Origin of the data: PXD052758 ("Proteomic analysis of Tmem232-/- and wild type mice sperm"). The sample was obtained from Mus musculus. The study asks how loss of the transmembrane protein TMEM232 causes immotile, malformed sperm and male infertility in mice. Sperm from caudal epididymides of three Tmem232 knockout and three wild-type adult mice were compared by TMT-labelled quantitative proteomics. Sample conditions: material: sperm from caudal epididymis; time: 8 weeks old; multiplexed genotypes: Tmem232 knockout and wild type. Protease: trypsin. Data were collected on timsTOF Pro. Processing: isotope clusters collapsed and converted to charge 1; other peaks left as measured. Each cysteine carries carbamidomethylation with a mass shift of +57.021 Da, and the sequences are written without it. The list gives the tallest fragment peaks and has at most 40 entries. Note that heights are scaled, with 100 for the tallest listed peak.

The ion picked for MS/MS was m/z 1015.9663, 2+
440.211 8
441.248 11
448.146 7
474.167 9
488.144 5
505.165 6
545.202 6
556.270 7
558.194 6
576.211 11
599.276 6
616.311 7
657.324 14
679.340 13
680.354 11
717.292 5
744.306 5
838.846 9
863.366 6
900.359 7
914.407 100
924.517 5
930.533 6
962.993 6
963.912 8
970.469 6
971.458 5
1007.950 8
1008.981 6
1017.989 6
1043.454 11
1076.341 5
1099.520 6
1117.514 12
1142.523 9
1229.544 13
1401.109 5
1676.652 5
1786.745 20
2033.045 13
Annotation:
* 914.407 = y7
* 1786.745 = y15-H2O
* 657.324 = y5
* 1229.544 = y10
* 1117.514 = b10
* 1043.454 = y8
* 441.248 = y3
* 1142.523 = y9
* 838.846 = y14++
* 474.167 = int. PCTD
* 448.146 = int. NM(ox)DA
* 556.270 = y4
* 616.311 = b5
* 970.469 = b9-H2O
* 1099.520 = b10-H2O
* 599.276 = b5-NH3
* 971.458 = b9-NH3
Leading candidate: LIQNM(ox)DASVEPCTDFFK, 99%
Modifications: oxidation on M5 | Monoisotopic mass: 2029.9125 Da | Matched intensity: 61% | Bond coverage: 9 of 16 | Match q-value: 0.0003 | Protein match: Neprilysin (Mme, Q61391) | Protein positions: 69-85 | Species: Mus musculus | Order taken from the database: L1-Q3, N4-M5, D6-A7, P11-C12, F15-K17